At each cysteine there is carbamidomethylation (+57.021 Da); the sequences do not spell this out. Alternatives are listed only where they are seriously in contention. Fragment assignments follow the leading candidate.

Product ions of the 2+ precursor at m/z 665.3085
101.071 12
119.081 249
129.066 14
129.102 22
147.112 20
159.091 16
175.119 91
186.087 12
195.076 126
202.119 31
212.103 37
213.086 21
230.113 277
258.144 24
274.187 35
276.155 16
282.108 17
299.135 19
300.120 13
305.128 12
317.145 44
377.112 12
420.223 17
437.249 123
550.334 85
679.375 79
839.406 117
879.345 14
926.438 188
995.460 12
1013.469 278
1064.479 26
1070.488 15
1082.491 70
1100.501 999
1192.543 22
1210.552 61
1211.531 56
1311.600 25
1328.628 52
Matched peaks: {"y1 +R": 175.12, "y2 +V": 274.19, "y3 +Y": 437.25, "y4 +I": 550.33, "y5 +E": 679.38, "y6 +C": 839.41, "y7 +S": 926.44, "y8 +S": 1013.47, "y9 +S": 1100.50, "b2 +TQ": 230.11, "b3 +S": 317.15, "y3-17": 420.22, "y8-18": 995.46, "y9-18": 1082.49, "y10-18": 1210.55, "y10-17": 1211.53, "b2-18": 212.10, "b2-17": 213.09, "b3-18": 299.14, "b3-17": 300.12, "a2": 202.12, "int SCE": 377.11, "imm. Q": 101.07}
Top candidate: TQSSSCEIYVR
Match probability: 99%
Calculated mass: 1328.6031 Da
Precursor mass error: -0.5 ppm
Bond coverage: 9 of 10
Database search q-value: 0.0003
Measured neutral mass: 1328.602 Da
Stretches of unproven order: T1-Q2

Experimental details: The digestion used trypsin. Acquisition was done on Orbitrap Fusion Lumos.